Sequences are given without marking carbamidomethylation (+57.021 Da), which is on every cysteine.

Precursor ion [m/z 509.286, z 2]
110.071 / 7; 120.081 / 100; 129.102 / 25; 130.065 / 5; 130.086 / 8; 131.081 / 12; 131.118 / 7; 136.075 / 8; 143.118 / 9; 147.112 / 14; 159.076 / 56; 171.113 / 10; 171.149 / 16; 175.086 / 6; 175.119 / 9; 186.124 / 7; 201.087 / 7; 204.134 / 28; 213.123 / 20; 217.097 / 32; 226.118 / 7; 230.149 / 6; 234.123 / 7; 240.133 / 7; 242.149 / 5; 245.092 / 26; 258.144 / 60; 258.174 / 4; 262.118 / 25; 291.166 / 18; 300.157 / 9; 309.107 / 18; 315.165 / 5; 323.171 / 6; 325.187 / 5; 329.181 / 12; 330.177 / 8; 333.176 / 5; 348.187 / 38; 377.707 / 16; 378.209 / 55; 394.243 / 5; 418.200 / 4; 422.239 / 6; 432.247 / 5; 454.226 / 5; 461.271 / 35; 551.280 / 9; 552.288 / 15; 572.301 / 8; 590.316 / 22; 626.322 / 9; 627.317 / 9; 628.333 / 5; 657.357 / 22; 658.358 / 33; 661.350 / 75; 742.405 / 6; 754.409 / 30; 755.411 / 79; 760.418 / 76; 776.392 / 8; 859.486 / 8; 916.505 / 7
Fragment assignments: 147.112 y1 +K, 204.134 y2 +G, 291.166 y3 +S, 348.187 y4 +G, 461.271 y5 +I, 590.316 y6 +E, 661.350 y7 +A, 760.418 y8 +V, 859.486 y9 +V, 916.505 y10 +G, 159.076 b2 +TG, 258.144 b3 +V, 129.102 y1-H2O, 130.086 y1-NH3, 186.124 y2-H2O, 330.177 y4-H2O, 572.301 y6-H2O, 742.405 y8-H2O, 240.133 b3-H2O, 131.081 a2, 230.149 a3, 143.118 internal VA-CO, 171.113 internal VA, 201.087 internal AE, 300.157 internal VAE, 315.165 internal IGSG
Hits:
1. TGVVAEIGSGK: highly likely
Mods: none
Calculated monoisotopic mass: 1016.5502 Da
Backbone bonds with an ion: 10 of 10
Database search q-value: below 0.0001
Order not shown by the fragments: none

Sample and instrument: The proteins were cleaved with trypsin. Instrument used: Q Exactive. Fragmentation used: HCD.